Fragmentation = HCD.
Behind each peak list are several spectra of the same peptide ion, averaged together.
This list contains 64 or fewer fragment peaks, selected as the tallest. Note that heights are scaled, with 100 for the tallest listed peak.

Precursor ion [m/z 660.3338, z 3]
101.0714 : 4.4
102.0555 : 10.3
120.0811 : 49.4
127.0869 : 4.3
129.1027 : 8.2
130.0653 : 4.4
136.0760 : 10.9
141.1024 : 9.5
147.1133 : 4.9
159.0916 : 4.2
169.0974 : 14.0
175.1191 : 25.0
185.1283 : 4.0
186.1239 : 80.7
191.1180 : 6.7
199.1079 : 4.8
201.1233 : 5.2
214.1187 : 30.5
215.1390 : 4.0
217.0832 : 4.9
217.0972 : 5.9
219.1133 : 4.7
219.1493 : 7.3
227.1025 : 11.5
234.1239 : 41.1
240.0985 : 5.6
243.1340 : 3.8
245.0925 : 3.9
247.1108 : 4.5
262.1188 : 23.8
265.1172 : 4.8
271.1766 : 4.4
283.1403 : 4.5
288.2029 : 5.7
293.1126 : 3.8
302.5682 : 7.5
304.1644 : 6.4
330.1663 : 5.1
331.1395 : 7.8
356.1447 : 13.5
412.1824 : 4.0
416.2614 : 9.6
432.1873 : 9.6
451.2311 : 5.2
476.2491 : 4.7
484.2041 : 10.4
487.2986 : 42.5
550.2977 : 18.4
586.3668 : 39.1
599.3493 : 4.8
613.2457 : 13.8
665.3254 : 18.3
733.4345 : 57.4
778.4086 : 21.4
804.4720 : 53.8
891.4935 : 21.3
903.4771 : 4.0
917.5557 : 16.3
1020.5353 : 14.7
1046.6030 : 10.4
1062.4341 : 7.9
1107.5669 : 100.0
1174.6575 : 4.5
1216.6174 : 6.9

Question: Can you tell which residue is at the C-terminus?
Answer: R, that is, arginine.

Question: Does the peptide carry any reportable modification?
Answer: No, none.

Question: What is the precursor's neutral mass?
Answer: Neutral mass: 1977.980 Da; formula: (m/z − 1.00728) × 3.

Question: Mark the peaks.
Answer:
y6 733.4345
y7 804.4720
Imm-F 120.0811
y4 487.2986
a2 234.1239
y5 586.3668
y1 175.1191
b2 262.1188
y8 917.5557
internal PEEQE 613.2457
internal PEE 356.1447
internal PE 227.1025
y9 1046.6030
internal PEEQ 484.2041
Imm-E 102.0555
y3 416.2614
b4-18 432.1873
b9 1062.4341
b3-18 331.1395
internal AF-28 191.1180
y2 288.2029
internal TP 199.1079
internal AF 219.1133
y10 1174.6575
Imm-Q 101.0714
y2-17 271.1766
internal EL-28 215.1390
internal LA 185.1283
b2-17 245.0925
internal EL 243.1340

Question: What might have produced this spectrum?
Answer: NFSTPEEQELAFVAQLR [99%]

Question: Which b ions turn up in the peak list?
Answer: b2 and b9.

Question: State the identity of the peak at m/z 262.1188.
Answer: It is b2 at m/z 262.1188: the first 2 residues (NF), charge 1+.

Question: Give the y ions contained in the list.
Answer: y1, y2, y3, y4, y5, y6, y7, y8, y9 and y10.